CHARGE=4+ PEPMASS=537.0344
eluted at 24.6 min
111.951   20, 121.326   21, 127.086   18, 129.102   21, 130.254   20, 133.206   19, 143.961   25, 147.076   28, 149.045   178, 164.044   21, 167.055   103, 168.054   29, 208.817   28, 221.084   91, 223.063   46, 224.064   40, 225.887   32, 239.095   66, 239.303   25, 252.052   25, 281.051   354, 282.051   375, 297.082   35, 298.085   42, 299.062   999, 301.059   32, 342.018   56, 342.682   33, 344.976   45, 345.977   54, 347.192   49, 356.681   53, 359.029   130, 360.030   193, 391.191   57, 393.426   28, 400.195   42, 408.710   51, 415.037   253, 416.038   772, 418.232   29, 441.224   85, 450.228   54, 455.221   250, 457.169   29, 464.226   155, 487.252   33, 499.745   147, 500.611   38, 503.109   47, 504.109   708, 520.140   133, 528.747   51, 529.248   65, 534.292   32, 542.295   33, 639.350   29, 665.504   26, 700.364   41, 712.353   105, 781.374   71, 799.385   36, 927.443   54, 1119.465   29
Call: no confident match
Neutral mass: 2144.108 Da

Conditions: Biological source: Streptococcus pneumoniae. Surface proteomics of 11 genetically diverse clinical Streptococcus pneumoniae strains, selected by pan-genome analysis, to find species-specific protein and peptide biomarkers for diagnostics and treatment targets. Each strain was surface-shaved with trypsin in three biological replicates and analysed by label-free LC-MS/MS. The digesting enzyme was trypsin.